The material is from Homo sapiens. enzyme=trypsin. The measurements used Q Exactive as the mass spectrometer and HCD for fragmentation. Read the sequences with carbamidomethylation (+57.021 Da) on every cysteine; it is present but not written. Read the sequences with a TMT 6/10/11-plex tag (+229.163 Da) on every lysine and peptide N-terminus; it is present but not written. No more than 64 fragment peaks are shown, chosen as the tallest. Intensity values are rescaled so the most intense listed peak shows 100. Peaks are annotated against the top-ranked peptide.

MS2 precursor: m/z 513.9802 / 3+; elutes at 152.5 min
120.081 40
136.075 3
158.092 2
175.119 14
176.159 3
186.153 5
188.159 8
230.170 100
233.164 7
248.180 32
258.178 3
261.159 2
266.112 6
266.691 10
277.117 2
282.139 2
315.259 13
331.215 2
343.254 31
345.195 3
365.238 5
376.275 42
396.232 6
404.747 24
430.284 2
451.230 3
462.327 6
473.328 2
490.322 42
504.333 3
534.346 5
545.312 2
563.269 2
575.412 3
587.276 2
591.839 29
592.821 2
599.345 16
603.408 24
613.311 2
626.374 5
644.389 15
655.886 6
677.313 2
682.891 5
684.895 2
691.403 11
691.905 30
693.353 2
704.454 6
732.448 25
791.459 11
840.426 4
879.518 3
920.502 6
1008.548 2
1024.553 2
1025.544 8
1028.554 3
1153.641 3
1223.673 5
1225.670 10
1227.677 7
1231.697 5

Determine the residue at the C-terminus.
Lysine (K).

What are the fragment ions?
mz,ion
230.170,whole tag
376.275,y1+
490.322,b2+
120.081,F immonium
343.254,b1+
732.448,b4+
603.408,b3+
404.747,y4++
599.345,y7++
644.389,y3-NH3+
315.259,a1+
791.459,y4-NH3+
266.691,y2++
233.164,int(FL-CO)
462.327,a2+
704.454,a4+
396.232,y4-NH3++
920.502,y5-NH3+
879.518,b5+
575.412,a3+
258.178,y2-NH3++
277.117,int(EF)
261.159,int(FL)
331.215,y3++

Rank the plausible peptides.
LFLEFERK
Match confidence: very strong
Not ruled out: -

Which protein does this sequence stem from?
Protein regulator of cytokinesis 1 (PRC1, O43663), residues 364 to 371.

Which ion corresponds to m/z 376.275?
It is y1+ at m/z 376.275: the last residue (K), charge 1+.

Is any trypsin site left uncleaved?
Missed sites: 1, after R7.

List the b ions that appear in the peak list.
b1, b2, b3, b4 and b5.